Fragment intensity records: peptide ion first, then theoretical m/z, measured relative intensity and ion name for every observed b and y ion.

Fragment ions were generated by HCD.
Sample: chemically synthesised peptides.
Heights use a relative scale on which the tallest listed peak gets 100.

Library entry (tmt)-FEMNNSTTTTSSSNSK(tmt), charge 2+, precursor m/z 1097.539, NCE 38
376.276 | 65 (y1)
377.239 | 57 (b1)
463.308 | 48 (y2)
506.281 | 100 (b2)
577.351 | 24 (y3)
637.322 | 39 (b3)
664.383 | 29 (y4)
751.365 | 53 (b4)
838.447 | 40 (y6)
865.408 | 35 (b5)
939.494 | 27 (y7)
952.440 | 24 (b6)
1040.542 | 16 (y8)
1053.487 | 11 (b7)
1141.590 | 17 (y9)
1154.535 | 7 (b8)
1242.637 | 11 (y10)

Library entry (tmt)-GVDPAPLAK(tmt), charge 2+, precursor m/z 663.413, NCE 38
287.192 | 8 (b1)
329.228 | 2 (y4 2+)
376.276 | 15 (y1)
386.260 | 11 (b2)
447.313 | 12 (y2)
501.287 | 100 (b3)
560.397 | 2 (y3)
598.340 | 3 (b4)
657.450 | 38 (y4)
669.377 | 15 (b5)
728.487 | 4 (y5)
825.540 | 55 (y6)
879.514 | 2 (b7)
940.567 | 4 (y7)
950.551 | 3 (b8)

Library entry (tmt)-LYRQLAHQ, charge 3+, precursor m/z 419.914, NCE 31
147.076 | 39 (y1)
284.135 | 7 (y2)
331.713 | 10 (b3 2+)
343.254 | 10 (b1)
355.172 | 3 (y3)
395.742 | 19 (b4 2+)
452.284 | 38 (b5 2+)
468.257 | 1 (y4)
487.803 | 100 (b6 2+)
506.318 | 6 (b2)
556.332 | 36 (b7 2+)
662.419 | 3 (b3)
790.477 | 3 (b4)
903.561 | 4 (b5)
974.598 | 15 (b6)

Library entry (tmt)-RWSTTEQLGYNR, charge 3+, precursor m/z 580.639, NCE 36
175.119 | 82 (y1)
193.639 | 7 (b1 2+)
289.162 | 11 (y2)
330.195 | 4 (b3 2+)
380.719 | 7 (b4 2+)
386.271 | 7 (b1)
431.243 | 11 (b5 2+)
452.225 | 11 (y3)
495.764 | 54 (b6 2+)
509.247 | 100 (y4)
559.793 | 82 (b7 2+)
616.335 | 25 (b8 2+)
622.331 | 57 (y5)
644.846 | 46 (b9 2+)
726.378 | 11 (b10 2+)
750.389 | 32 (y6)
879.432 | 14 (y7)
980.480 | 7 (y8)
990.521 | 7 (b6)
1118.579 | 4 (b7)

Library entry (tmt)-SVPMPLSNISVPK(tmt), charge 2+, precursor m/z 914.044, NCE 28
317.202 | 17 (b1)
416.271 | 67 (b2)
473.328 | 100 (y2)
592.366 | 8 (y9 2+)
644.364 | 25 (b4)
659.429 | 17 (y4)
706.413 | 17 (y11 2+)
1183.725 | 17 (y9)
1354.760 | 25 (b11)
1411.818 | 33 (y11)

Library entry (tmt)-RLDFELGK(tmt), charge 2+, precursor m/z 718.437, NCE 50
376.276 | 47 (y1)
386.271 | 100 (b1)
433.297 | 40 (y2)
499.355 | 33 (b2)
546.381 | 28 (y3)
614.382 | 96 (b3)
675.424 | 6 (y4)
761.451 | 10 (b4)
822.492 | 11 (y5)
890.493 | 16 (b5)
1060.599 | 4 (b7)

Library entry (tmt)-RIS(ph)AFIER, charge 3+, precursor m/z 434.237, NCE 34
175.119 | 100 (y1)
193.639 | 56 (b1 2+)
209.126 | 4 (y3 2+)
250.181 | 8 (b2 2+)
282.661 | 7 (y4 2+)
304.162 | 35 (y2)
333.681 | 7 (b3 2+)
369.199 | 2 (b4 2+)
386.271 | 10 (b1)
417.246 | 71 (y3)
442.733 | 12 (b5 2+)
499.275 | 2 (b6 2+)
499.355 | 2 (b2)
563.797 | 4 (b7 2+)
564.314 | 51 (y4)
635.351 | 26 (y5)

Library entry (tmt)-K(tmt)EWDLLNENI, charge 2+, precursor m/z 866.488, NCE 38
132.102 | 3 (y1)
246.145 | 11 (y2)
565.834 | 100 (b5 2+)
587.428 | 13 (b1)
622.376 | 66 (b6 2+)
679.398 | 68 (b7 2+)
716.471 | 13 (b2)
743.919 | 39 (b8 2+)
800.940 | 13 (b9 2+)
902.550 | 3 (b3)
1017.577 | 42 (b4)
1130.661 | 16 (b5)
1243.745 | 11 (b6)
1357.788 | 5 (b7)

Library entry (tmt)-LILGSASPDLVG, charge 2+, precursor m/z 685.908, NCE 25
175.108 | 14 (y2)
288.192 | 2 (y3)
343.254 | 1 (b1)
456.338 | 6 (b2)
500.271 | 15 (y5)
569.422 | 9 (b3)
587.304 | 3 (y6)
626.444 | 5 (b4)
713.476 | 8 (b5)
784.513 | 29 (b6)
871.545 | 100 (b7)
1083.625 | 56 (b9)
1196.709 | 31 (b10)

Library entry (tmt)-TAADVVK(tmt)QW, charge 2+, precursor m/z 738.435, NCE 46
205.097 | 1 (y1)
331.218 | 28 (b1)
402.255 | 20 (b2)
473.292 | 12 (b3)
572.361 | 2 (b7 2+)
588.319 | 100 (b4)
687.387 | 21 (b5)
690.414 | 6 (y3)
786.456 | 8 (b6)
789.482 | 3 (y4)
888.550 | 2 (y5)
1003.577 | 1 (y6)

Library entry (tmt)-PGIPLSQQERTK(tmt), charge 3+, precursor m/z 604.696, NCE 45
317.216 | 6 (y3 2+)
376.276 | 32 (y1)
384.244 | 75 (b2)
477.323 | 30 (y2)
497.328 | 100 (b3)
594.381 | 3 (b4)
609.854 | 2 (y8 2+)
633.424 | 8 (y3)
658.380 | 24 (y9 2+)
707.465 | 11 (b5)
743.433 | 2 (y11 2+)
762.467 | 2 (y4)
794.497 | 6 (b6)
890.526 | 2 (y5)
1018.584 | 5 (y6)
1105.616 | 10 (y7)
1179.657 | 2 (b9)
1218.700 | 6 (y8)
1315.753 | 52 (y9)
1485.859 | 5 (y11)